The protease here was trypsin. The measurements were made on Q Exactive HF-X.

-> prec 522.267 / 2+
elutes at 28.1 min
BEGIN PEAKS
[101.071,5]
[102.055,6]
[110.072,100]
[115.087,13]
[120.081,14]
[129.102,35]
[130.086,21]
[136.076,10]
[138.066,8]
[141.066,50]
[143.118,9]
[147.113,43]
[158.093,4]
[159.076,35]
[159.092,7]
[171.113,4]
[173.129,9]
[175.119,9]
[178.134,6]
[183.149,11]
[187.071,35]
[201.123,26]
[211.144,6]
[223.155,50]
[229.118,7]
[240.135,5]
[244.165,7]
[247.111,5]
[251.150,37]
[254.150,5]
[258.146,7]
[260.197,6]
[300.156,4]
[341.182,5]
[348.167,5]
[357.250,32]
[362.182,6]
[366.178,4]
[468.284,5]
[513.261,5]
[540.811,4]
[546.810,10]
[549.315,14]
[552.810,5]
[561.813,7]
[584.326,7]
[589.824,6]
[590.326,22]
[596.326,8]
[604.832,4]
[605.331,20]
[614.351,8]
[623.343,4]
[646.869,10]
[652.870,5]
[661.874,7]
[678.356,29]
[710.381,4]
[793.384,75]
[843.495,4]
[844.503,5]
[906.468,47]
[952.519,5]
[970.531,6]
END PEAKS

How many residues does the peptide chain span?
It contains 9 residues.

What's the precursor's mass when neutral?
Taking the proton mass 1.00728 off the m/z and then multiplying by 2 gives 1042.519 Da.

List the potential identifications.
HLDEGLFGR 99%

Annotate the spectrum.
102.055 immonium E | 110.072 immonium H | 120.081 immonium F | 143.118 internal GL-CO | 158.093 y1-NH3 | 159.076 internal EG-CO | 171.113 internal GL | 175.119 y1 | 187.071 internal EG | 201.123 internal LD-CO | 223.155 a2 | 229.118 internal LD | 251.150 b2 | 300.156 internal EGL | 348.167 b3-H2O | 362.182 y3-NH3 | 366.178 b3 | 513.261 parent-H2O²⁺ | 549.315 y5 | 678.356 y6 | 793.384 y7 | 906.468 y8

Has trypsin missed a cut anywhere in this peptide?
Missed cleavages: none.

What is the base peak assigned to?
m/z 110.072: immonium H, the immonium ion of histidine.

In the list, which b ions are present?
b2 and b3.

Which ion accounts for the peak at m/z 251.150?
m/z 251.150 is b2: the first 2 residues (HL), charge 1+.